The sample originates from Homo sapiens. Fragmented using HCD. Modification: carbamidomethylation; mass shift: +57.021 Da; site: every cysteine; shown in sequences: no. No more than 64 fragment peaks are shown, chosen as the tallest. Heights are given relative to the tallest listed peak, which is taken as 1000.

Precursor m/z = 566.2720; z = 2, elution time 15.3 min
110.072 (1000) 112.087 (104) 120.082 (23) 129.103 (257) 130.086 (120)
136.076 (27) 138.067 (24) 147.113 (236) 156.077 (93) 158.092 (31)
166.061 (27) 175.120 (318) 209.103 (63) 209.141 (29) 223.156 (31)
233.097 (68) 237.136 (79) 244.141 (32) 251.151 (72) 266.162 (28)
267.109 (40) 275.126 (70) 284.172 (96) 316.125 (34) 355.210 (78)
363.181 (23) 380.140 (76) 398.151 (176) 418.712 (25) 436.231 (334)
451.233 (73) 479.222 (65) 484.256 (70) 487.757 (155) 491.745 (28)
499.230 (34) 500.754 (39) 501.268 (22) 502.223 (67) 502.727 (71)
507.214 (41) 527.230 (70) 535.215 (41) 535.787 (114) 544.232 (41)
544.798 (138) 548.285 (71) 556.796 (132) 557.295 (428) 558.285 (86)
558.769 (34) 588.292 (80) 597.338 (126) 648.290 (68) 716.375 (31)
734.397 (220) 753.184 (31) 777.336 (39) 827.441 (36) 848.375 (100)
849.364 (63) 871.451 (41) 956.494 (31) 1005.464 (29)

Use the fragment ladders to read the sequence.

Neutral precursor mass: 1130.529 Da, from m/z 566.2720 at charge 2+.

y-ion ladder, read starting at the C-terminus, from H2O plus a proton (19.018):
y1 147.113: +128.095 = K
y2 284.172: +137.059 = H
y3 355.210: +71.038 = A
y4 484.256: +129.046 = E
y5 597.338: +113.082 = L/I
y6 734.397: +137.059 = H
y7 871.451: +137.054 = H
Last y -> MH+ (whole peptide): 260.09 = maybe E + M; order not shown

b ladder (N-terminus first), start = proton (1.007):
b(n) 398.151: +397.144 = an unassigned stretch
b(n) 535.215: +137.064 = H
b(n) 648.290: +113.075 = L/I
b(n) 777.336: +129.046 = E
b(n) 848.375: +71.039 = A
From the last b ion to the whole peptide (MH+, less water): 265.15 = maybe H + K; order not shown

From these steps alone: <gap 260.09>HHLEAHK. L is written for L/I.

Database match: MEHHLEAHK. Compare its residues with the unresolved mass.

ME weighs 260.083, for the gap of 260.09.
Whole peptide: calculated 1130.529 Da, measured 1130.529.

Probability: 99%
Explained peaks:
- imm H, 110.072
- y7(2+), 436.231
- y1-H2O, 129.103
- y1, 147.113
- y6, 734.397
- b3, 398.151
- y5, 597.338
- y1-NH3, 130.086
- b7, 848.375
- y2, 284.172
- y3, 355.210
- b3-H2O, 380.140
- int. HLEA, 451.233
- int. HL, 251.151
- int. HH, 275.126
- y4, 484.256
- a2, 233.097
- b5, 648.290
- int. AH, 209.103
- y7, 871.451
- b4, 535.215
- a4, 507.214
- int. EH, 267.109
- b6, 777.336
- y8(2+), 500.754
- int. HL-CO, 223.156
- y8-H2O(2+), 491.745
- y2-H2O, 266.162